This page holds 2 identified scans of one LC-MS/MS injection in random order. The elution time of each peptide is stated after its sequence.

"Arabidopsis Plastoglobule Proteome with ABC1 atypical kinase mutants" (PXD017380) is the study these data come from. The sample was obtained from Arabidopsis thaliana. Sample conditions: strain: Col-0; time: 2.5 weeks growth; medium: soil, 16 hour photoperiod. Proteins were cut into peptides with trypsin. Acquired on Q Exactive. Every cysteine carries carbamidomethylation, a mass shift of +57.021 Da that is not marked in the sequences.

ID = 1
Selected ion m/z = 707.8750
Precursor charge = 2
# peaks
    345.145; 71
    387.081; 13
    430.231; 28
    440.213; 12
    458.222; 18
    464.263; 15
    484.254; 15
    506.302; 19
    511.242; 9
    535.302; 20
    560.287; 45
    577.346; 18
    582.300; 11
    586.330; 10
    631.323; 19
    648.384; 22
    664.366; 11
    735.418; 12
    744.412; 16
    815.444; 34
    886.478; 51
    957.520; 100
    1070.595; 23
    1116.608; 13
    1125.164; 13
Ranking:
#1 GTDALAAALAHLSGF	99%
Assignments: b4 = 345.145, a5 = 430.231, b5-H2O = 440.213, b5 = 458.222, b6-H2O = 511.242, y5 = 560.287, b7-H2O = 582.300, y6 = 631.323, y7 = 744.412, y8 = 815.444, y9 = 886.478, y10 = 957.520, y11 = 1070.595
Elution time: 47.4 minutes

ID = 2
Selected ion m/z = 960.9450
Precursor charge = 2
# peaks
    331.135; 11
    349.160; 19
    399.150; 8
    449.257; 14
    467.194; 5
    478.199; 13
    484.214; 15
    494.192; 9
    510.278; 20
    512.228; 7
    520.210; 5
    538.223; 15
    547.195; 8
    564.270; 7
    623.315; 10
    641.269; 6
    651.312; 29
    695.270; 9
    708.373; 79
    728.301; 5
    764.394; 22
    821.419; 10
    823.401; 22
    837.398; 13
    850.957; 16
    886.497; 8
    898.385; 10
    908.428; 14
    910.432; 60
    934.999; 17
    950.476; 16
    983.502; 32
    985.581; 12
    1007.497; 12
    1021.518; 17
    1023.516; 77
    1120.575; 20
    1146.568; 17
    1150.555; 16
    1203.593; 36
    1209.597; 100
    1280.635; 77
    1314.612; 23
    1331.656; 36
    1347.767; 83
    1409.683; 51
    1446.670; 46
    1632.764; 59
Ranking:
#1 FSNYEAWLSDPTHIGPS	99%
Assignments: internal PTHI = 449.257, internal NYEA = 478.199, internal SNYE = 494.192, y5 = 510.278, b5 = 641.269, b6-NH3 = 695.270, y7 = 708.373, y8 = 823.401, b7 = 898.385, b16++ = 908.428, y9 = 910.432, y10 = 1023.516, y11 = 1209.597, y12 = 1280.635, y13 = 1409.683
Elution time: 41.2 minutes